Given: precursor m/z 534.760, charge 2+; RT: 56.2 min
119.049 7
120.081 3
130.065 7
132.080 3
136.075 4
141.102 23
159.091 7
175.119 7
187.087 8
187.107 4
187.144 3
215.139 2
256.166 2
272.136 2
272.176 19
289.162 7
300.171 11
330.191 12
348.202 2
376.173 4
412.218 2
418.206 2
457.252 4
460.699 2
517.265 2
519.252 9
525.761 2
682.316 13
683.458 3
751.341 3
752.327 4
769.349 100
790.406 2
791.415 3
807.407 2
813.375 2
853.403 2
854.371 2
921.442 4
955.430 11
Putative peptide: LWSYTENR, 99%
Modified residues: none
Molecular formula: C48H69N13O15
Bonds covered: 7 of 7
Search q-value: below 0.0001
Order not fixed by the main ion series: none
Peak annotations:
175.119	y1
289.162	y2
418.206	y3
519.252	y4
682.316	y5
769.349	y6
955.430	y7
300.171	b2
272.136	y2-NH3
751.341	y6-H2O
752.327	y6-NH3
376.173	y6-H2O^2
272.176	a2
136.075	Imm-Y
159.091	Imm-W

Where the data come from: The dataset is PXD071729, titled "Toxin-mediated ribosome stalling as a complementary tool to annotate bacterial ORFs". Organism: Mycobacterium tuberculosis H37Rv. Digestion: trypsin. The data come from Orbitrap Eclipse.